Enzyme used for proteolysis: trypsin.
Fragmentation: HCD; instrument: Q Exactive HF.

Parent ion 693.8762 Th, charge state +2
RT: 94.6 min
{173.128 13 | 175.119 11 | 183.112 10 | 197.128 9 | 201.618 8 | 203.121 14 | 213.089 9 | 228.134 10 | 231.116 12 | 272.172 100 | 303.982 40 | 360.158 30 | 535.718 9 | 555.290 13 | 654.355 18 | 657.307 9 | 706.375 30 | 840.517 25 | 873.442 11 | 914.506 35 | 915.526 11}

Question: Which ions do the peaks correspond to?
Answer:
175.119 → y1 +R
272.172 → y2 +P
555.290 → y5 +PAD
654.355 → y6 +V
914.506 → y8 +FL
231.116 → b2 +VM
360.158 → b3 +E
203.121 → a2
197.128 → internal VP
213.089 → internal DP

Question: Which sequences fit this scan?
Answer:
1) VMEIFLVPADPR (prob. 99%)

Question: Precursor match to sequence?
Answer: The mass error is +0.1 ppm, as the calculated m/z is 693.8761.